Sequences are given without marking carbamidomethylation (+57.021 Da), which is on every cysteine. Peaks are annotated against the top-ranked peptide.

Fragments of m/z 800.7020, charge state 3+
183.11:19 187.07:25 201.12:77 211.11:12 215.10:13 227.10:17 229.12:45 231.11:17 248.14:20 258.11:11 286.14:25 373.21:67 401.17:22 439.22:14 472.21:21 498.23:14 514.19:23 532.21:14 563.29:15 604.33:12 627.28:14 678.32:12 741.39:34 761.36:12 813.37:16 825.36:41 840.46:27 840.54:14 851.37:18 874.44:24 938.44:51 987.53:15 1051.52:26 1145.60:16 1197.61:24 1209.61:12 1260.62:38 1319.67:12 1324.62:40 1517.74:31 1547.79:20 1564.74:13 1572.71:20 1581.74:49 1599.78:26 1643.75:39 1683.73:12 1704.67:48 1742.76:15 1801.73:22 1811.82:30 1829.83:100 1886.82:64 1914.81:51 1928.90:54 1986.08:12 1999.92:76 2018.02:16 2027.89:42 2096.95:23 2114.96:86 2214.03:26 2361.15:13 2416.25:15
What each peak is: y3 at 373.21, y14 at 1572.71, y15 at 1643.75, y16 at 1829.83, y17 at 1928.90, y18 at 1999.92, y19 at 2114.96, y20 at 2214.03, b2 at 187.07, b3 at 286.14, b4 at 401.17, b5 at 472.21, b16 at 1704.67, b17 at 1801.73, b18 at 1914.81, b19 at 2027.89, y15-H2O^2 at 813.37, y16-H2O at 1811.82, y19-H2O at 2096.95, a18 at 1886.82, internal DV at 215.10, internal PE at 227.10
Rank 1: ADVDAVWAGWGHASENPLLPEK plus a calcium ion in place of two protons (+37.947 Da), site not determined (strong, 90%)
Species: Saccharomyces cerevisiae | Measured neutral mass: 2399.084 Da

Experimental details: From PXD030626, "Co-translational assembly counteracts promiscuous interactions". The origin of the sample is Saccharomyces cerevisiae. Sample conditions: material: affinity pull-down eluate. The peptides come from proteins digested with trypsin. Acquired on Orbitrap Fusion Lumos. Charge deconvolution was applied to those fragments whose charge was readable.